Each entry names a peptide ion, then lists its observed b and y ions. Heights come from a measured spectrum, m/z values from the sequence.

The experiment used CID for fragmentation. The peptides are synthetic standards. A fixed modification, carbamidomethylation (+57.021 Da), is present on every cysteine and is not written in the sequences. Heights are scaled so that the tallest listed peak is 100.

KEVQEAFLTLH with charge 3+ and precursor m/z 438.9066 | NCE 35
156.077 9 y1
179.110 1 b3^2
185.608 1 y3^2
242.150 17 y4^2
243.140 3 b4^2
258.145 2 b2
269.161 8 y2
307.661 19 b5^2
315.684 49 y5^2
343.179 89 b6^2
351.203 11 y6^2
357.213 6 b3
370.208 60 y3
415.724 5 y7^2
416.714 63 b7^2
473.256 48 b8^2
479.753 2 y8^2
483.293 83 y4
485.272 10 b4
523.779 14 b9^2
529.287 1 y9^2
580.322 3 b10^2
593.809 4 y10^2
614.314 45 b5
630.361 100 y5
685.352 52 b6
701.398 6 y6
830.441 1 y7
832.420 17 b7
945.504 1 b8
1046.552 1 b9

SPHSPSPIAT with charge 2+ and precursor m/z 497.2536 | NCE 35
185.092 1 b2
191.103 7 y2
253.622 1 b5^2
297.138 1 b6^2
304.187 1 y3
322.151 2 b3
345.664 3 b7^2
401.239 10 y4
402.206 14 b8^2
405.211 1 y8^2
409.183 3 b4
437.725 100 b9^2
453.738 1 y9^2
488.271 26 y5
506.236 1 b5
585.324 1 y6
593.268 5 b6
672.356 2 y7
690.321 1 b7
803.405 26 b8
809.415 1 y8
874.442 7 b9
906.468 1 y9

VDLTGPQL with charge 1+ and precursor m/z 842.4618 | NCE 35
260.160 3 y2
328.187 1 b3
357.213 100 y3
414.235 75 y4
429.234 3 b4
486.256 6 b5
515.282 73 y5
583.309 3 b6
628.366 49 y6
711.367 74 b7
743.393 4 y7

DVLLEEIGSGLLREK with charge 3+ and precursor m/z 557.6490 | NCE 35
215.103 6 b2
273.174 1 y4^2
276.155 1 y2
328.187 4 b3
358.227 1 y6^2
401.743 1 y7^2
430.253 1 y8^2
432.257 1 y3
441.271 2 b4
486.795 5 y9^2
551.317 1 y10^2
570.313 1 b5
615.838 16 y11^2
672.380 17 y12^2
698.396 1 b13^2
699.356 1 b6
715.446 1 y6
728.922 100 y13^2
762.917 1 b14^2
778.456 1 y14^2
802.478 1 y7
812.440 1 b7
859.500 1 y8
869.461 1 b8
956.494 1 b9
972.584 1 y9
1013.515 1 b10
1101.626 1 y10
1126.599 1 b11
1230.669 1 y11
1343.753 1 y12

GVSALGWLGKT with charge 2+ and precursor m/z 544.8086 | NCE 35
157.097 1 b2
244.129 5 b3
248.160 7 y2
302.676 1 y5^2
305.182 16 y3
315.166 6 b4
387.729 1 y7^2
418.266 11 y4
423.248 1 y8^2
428.250 46 b5
466.764 7 y9^2
485.272 100 b6
485.279 100 b10^2
516.298 1 y10^2
604.345 6 y5
661.367 29 y6
671.351 26 b7
774.451 7 y7
784.435 31 b8
841.457 18 b9
845.488 3 y8
932.520 11 y9
969.552 40 b10

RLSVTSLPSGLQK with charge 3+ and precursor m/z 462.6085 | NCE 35
138.089 1 y2^2
147.113 1 y1
194.631 1 y3^2
223.142 1 y4^2
266.658 1 y5^2
270.192 1 b2
275.171 1 y2
279.174 1 b5^2
315.184 36 y6^2
322.690 1 b6^2
357.224 2 b3
371.727 7 y7^2
379.232 42 b7^2
388.255 1 y3
415.243 2 y8^2
427.758 3 b8^2
445.277 4 y4
456.293 3 b4
465.766 1 y9^2
471.274 1 b9^2
515.301 1 y10^2
532.309 3 y5
556.327 1 b11^2
557.341 3 b5
615.359 1 y12^2
620.356 3 b12^2
629.362 100 y6
644.373 21 b6
742.446 1 y7
757.457 17 b7
829.478 1 y8
854.509 1 b8
941.541 1 b9
998.563 1 b10
1111.647 1 b11

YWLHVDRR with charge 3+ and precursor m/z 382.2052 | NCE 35
166.114 6 y2^2
175.119 2 y1
223.627 1 y3^2
273.161 1 y4^2
300.650 1 b4^2
331.220 7 y2
341.691 9 y5^2
350.150 17 b2
350.184 17 b5^2
398.233 100 y6^2
407.698 1 b6^2
446.247 1 y3
463.234 1 b3
485.748 1 b7^2
491.272 27 y7^2
545.315 1 y4
600.293 1 b4
682.374 1 y5
699.361 1 b5
814.388 1 b6